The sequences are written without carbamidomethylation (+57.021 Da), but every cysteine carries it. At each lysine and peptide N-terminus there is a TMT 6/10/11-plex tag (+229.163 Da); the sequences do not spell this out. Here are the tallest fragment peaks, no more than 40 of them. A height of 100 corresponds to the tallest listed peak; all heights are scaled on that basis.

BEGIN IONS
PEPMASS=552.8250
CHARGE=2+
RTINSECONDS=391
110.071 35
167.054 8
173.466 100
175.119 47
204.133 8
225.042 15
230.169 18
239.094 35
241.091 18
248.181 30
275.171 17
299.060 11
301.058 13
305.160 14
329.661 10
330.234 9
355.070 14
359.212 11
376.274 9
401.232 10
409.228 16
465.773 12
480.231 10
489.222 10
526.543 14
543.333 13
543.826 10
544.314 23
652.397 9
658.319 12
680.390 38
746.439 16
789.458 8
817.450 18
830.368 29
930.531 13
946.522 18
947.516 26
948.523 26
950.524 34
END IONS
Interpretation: ELAHHIR
ID confidence: highly likely
Other possibilities: n/a
Modifications: only the fixed ones; Chemical formula: C46[13C]4H82N15[15N]O12; Monoisotopic mass: 1103.6403 Da; Precursor mass error: -4.4 ppm; Explained intensity: 37%; Cleavages seen: 5 of 6; Source protein: Oxidoreductase-like protein (CTHT_0050220, G0SBG8); Protein's organism: Chaetomium thermophilum; Residues the ladder does not order: L2-A3
Assignments: H immonium (110.07), y(1) (175.12), intact tag (230.17), b(1) (359.21), b(5)++ (409.23), b(6)++ (465.77), b(3) (543.33), precursor-H2O++ (543.83), precursor-NH3++ (544.31), a(4) (652.40), b(4) (680.39), y(6) (746.44), a(5) (789.46), b(5) (817.45), b(6) (930.53)

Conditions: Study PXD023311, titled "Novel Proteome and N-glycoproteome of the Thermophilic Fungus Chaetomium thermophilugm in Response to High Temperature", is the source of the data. The sample was obtained from Thermochaetoides thermophila. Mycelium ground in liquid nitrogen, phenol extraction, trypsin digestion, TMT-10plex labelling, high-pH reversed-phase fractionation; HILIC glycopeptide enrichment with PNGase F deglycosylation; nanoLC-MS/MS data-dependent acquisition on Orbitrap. Sample conditions: strain: CGMCC 3.17990; material: mycelium; medium: CCM medium; time: 3 days growth; temperature: 30, 50 and 55 °C mixed in one TMT set; fraction: 3. The digestion used trypsin. MS2 spectra: HCD, acquired on Q Exactive Plus.